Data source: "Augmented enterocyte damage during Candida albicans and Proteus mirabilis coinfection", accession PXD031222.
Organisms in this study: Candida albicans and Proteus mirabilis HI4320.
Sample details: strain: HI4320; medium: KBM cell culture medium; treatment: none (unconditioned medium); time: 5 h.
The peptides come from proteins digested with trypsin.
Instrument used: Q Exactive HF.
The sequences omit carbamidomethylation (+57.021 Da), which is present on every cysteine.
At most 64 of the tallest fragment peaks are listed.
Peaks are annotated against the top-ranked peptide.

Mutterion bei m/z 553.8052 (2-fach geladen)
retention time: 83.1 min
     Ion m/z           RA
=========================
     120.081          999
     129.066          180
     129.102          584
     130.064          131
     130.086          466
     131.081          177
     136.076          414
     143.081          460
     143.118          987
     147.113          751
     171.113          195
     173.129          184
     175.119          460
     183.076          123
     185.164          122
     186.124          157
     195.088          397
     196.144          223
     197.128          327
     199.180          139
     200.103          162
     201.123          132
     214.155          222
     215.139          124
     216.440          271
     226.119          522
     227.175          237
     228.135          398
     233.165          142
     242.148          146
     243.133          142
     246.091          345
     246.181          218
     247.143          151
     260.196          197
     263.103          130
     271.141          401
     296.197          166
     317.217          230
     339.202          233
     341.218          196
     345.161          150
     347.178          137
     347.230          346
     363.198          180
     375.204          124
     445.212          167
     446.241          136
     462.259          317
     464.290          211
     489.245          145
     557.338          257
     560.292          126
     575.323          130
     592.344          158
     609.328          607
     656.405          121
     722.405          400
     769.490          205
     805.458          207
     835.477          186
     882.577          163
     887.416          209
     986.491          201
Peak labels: y1 at 147.113, y2 at 246.181, y3 at 317.217, y4 at 464.290, y5 at 592.344, y7 at 805.458, b2 at 171.113, y1-H2O at 129.102, y1-NH3 at 130.086, y5-NH3 at 575.323, a2 at 143.118, internal MNV at 345.161, internal VQF at 375.204, internal VQFA at 446.241, internal NVQF at 489.245, F immonium at 120.081
First choice: GLMNVQFAVK
P(correct): 99%
Other candidates: nothing close
Modified residues: none; Molecular formula: C50H83N13O13S; Precursor mass error: +0.4 ppm; Matched intensity: 33%; Bonds covered: 7 of 9; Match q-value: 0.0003; Protein: Carbamoyl phosphate synthase large chain (carB, B4F2U1); Organism: Proteus mirabilis; Observed mass: 1105.596 Da; Order not shown by the fragments: G1-L2, N4-V5
Probable co-eluting peptide: AAQILFDSLK [z=2] - b2 at 143.081, y2 at 260.196, b3 at 271.141, y3 at 347.230, y4 at 462.259, y5 at 609.328, y6 at 722.405